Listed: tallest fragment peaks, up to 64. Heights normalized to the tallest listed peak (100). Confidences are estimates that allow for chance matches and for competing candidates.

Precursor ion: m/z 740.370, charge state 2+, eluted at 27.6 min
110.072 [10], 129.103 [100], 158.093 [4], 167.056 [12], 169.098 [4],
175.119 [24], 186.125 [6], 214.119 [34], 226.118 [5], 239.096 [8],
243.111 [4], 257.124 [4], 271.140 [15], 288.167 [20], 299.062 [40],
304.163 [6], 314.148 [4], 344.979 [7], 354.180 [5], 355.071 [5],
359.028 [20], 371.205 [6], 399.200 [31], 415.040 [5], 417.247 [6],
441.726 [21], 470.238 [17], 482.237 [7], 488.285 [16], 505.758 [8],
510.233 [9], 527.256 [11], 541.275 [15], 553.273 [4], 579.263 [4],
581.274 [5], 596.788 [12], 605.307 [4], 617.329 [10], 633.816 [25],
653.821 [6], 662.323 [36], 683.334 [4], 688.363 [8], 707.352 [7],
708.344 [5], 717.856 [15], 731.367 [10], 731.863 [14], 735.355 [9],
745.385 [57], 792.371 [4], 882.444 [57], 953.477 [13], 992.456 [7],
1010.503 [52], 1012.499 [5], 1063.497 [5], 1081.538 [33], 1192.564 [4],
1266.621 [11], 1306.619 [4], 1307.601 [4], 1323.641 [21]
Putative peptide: [+57.0215]-VGGQAGAHGAEALER [highly likely]
Modifications: carbamidomethylation on the N-terminus
Theoretical neutral mass: 1478.7226 Da
Bond coverage: 14 of 14
Measured neutral mass: 1478.725 Da
Residues the ladder does not order: none
Assignments:
110.072 [10] H immonium, 129.103 [100] a1+, 158.093 [4] y1-NH3+, 167.056 [12] unknown, 169.098 [4] unknown,
175.119 [24] y1+, 186.125 [6] a2+, 214.119 [34] b2+, 226.118 [5] unknown, 239.096 [8] unknown,
243.111 [4] internal GGQ, 257.124 [4] internal GQA, 271.140 [15] b3+, 288.167 [20] unknown, 299.062 [40] unknown,
304.163 [6] y2+, 314.148 [4] internal GGQA, 344.979 [7] unknown, 354.180 [5] unknown, 355.071 [5] unknown,
359.028 [20] unknown, 371.205 [6] a4+, 399.200 [31] b4+, 415.040 [5] unknown, 417.247 [6] y3+,
441.726 [21] y8++, 470.238 [17] b5+, 482.237 [7] unknown, 488.285 [16] y4+, 505.758 [8] y10++,
510.233 [9] b6-NH3+, 527.256 [11] b6+, 541.275 [15] y11++, 553.273 [4] unknown, 579.263 [4] unknown,
581.274 [5] b7-NH3+, 596.788 [12] y12-NH3++, 605.307 [4] y12++, 617.329 [10] y5+, 633.816 [25] y13++,
653.821 [6] unknown, 662.323 [36] y14++, 683.334 [4] unknown, 688.363 [8] y6+, 707.352 [7] unknown,
708.344 [5] unknown, 717.856 [15] unknown, 731.367 [10] precursor-H2O++, 731.863 [14] precursor-NH3++, 735.355 [9] b8+,
745.385 [57] y7+, 792.371 [4] b9+, 882.444 [57] y8+, 953.477 [13] y9+, 992.456 [7] b11+,
1010.503 [52] y10+, 1012.499 [5] unknown, 1063.497 [5] b12+, 1081.538 [33] y11+, 1192.564 [4] y12-NH3+,
1266.621 [11] y13+, 1306.619 [4] y14-NH3+, 1307.601 [4] unknown, 1323.641 [21] y14+

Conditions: The sample comes from Sus scrofa domesticus. Digestion: trypsin. The spectra come from Q Exactive HF, and fragmentation was by HCD.